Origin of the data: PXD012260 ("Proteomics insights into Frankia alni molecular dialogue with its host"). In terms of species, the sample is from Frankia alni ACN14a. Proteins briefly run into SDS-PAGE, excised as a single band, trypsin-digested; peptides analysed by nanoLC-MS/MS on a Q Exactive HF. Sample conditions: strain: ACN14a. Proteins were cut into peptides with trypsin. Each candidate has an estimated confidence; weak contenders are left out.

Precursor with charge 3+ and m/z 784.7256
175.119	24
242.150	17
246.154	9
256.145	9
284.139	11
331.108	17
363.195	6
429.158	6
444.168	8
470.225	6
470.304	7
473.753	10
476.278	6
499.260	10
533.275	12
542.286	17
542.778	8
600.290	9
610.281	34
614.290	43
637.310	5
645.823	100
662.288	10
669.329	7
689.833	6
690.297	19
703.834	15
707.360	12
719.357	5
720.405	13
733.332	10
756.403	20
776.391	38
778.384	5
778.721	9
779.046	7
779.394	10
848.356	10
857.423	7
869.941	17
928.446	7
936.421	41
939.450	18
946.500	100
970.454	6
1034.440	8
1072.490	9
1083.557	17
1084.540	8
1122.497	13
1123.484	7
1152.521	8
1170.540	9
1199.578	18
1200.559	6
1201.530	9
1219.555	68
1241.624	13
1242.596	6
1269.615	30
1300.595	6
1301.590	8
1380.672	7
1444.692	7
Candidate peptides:
  IRGGDDPLDGSSVHPESYPVVR	90%
Modifications: none; Chemical formula: C101H158N30O35; Theoretical neutral mass: 2351.1506 Da; Backbone bonds with an ion: 9 of 21; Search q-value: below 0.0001; Protein's organism: Frankia alni; Precursor neutral mass: 2351.155 Da; Residues whose order the peaks leave open: I1-D5, P7-D9, G10-S12, P15-E16, S17-Y18, P19-V21
Marked peaks: 946.500 (y8); 614.290 (b6); 1269.615 (b13); 175.119 (y1); 939.450 (b9); 542.286 (y9 2+); 869.941 (y16 2+); 1083.557 (y9); 703.834 (b14 2+); 720.405 (y6); 707.360 (y13 2+); 533.275 (y9-H2O 2+); 473.753 (y8 2+); 499.260 (b5); 778.721 (p-H2O 3+); 1170.540 (b12); 1152.521 (b12-H2O); 779.046 (p-NH3 3+); 470.304 (y4); 470.225 (b9 2+)